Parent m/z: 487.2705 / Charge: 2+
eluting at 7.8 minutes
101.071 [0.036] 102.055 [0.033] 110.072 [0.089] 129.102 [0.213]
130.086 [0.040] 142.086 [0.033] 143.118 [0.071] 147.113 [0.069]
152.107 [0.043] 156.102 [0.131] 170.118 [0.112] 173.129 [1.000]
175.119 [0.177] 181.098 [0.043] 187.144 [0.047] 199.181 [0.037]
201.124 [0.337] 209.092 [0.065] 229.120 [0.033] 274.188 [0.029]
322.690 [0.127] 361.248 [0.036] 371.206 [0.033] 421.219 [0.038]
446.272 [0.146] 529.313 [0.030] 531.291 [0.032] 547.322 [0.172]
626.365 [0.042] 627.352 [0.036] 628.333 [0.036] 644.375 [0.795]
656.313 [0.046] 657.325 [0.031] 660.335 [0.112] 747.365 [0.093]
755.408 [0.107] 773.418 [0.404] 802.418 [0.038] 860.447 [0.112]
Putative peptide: TVEPTGK[+86.0368]R - 0.90
Precursor error: +2.5 ppm | Bond coverage: 5 of 7 | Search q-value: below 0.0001 | Protein: RNA-binding protein Ro60 (RO60, O08848) | Order taken from the database: T1-V2, G6-K7
Assignments: a2 173.129; y5 644.375; y6 773.418; b2 201.124; y1 175.119; y4 547.322; y3 446.272; y5++ 322.690; y6-H2O 755.408; y5-H2O 626.365; y5-NH3 627.352; E immonium 102.055; int. VE 229.120; y4-H2O 529.313

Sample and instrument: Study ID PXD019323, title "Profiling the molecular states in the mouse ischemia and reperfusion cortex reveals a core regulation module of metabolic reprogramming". Origin (species): Mus musculus. The proteins had been digested by trypsin. Fragmentation: HCD; instrument: Q Exactive Plus.